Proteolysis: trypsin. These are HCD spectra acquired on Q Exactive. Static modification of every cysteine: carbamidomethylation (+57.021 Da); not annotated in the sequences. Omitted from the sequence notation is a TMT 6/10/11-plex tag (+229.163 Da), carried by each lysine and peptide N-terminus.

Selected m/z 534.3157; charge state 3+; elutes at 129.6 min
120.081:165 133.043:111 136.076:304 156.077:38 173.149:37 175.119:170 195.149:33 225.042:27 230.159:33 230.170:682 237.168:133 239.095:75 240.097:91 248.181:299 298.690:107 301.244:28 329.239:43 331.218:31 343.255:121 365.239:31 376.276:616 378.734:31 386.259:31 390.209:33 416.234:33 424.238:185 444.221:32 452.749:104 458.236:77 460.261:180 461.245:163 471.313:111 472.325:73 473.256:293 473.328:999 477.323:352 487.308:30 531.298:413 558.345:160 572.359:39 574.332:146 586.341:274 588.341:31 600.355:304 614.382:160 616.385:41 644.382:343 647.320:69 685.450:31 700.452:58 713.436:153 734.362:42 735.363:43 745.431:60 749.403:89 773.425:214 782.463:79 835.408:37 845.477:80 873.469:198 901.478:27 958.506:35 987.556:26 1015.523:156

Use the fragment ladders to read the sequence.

A neutral mass of 1599.925 Da follows from the precursor at m/z 534.3157 with charge 3+.

Series: y; read from: C-terminus; start: water plus a proton (19.018):
y1 376.276: +357.258 = K(+229.16)
y2 473.328: +97.052 = P
y? 700.452: +227.124 = a gap that may be A + R, or L/I + N, or Q + V (this step gives no order)
MH+ - last y ion: 900.48 = residues left unassigned

Start at 1.007 (a proton) and follow the b series from the N-terminus:
b1 331.218: +330.211 = T with the terminal +229.16
b2 460.261: +129.043 = E
b3 531.298: +71.037 = A
b4 644.382: +113.084 = L/I
b5 773.425: +129.043 = E
b6 901.478: +128.053 = Q
b7 958.506: +57.028 = G
b8 1015.523: +57.017 = G
Beyond the last b ion, up to the whole peptide (MH+, less water): 567.40 = residues left unassigned

b 1015.523 plus y 473.328 differs from the neutral mass plus two protons by 113.09 = L/I

The peptide in the match is TEALEQGGLPK, at 1599.924 Da by calculation. Note that the steps do not separate L from I.

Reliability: very high
Ion assignments: 376.276 [y1], 473.328 [y2], 237.168 [y2^2], 700.452 [y5], 331.218 [b1], 460.261 [b2], 531.298 [b3], 644.382 [b4], 773.425 [b5], 901.478 [b6], 958.506 [b7], 1015.523 [b8], 616.385 [a4], 745.431 [a5], 230.170 [cleaved tag]